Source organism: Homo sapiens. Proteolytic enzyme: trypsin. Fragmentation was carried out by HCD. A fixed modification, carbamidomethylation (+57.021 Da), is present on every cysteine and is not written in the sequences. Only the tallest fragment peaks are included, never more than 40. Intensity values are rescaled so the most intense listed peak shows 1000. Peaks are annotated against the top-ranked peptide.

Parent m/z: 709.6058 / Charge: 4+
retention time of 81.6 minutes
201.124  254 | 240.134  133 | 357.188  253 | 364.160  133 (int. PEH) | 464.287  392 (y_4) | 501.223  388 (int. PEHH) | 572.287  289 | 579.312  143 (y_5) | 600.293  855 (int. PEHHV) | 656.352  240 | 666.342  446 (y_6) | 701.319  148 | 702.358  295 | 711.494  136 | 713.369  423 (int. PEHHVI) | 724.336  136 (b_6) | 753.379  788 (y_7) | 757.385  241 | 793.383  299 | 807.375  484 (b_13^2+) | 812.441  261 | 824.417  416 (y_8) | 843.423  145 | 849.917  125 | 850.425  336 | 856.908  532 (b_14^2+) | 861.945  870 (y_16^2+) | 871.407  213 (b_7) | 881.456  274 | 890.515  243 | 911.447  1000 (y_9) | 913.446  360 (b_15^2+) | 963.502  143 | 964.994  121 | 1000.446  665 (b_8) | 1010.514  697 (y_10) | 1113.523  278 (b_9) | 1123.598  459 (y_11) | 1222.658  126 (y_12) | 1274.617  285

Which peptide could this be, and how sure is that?
VKDM[+15.9949]FSFEIPEHHVIVSASSDGFIK, 99%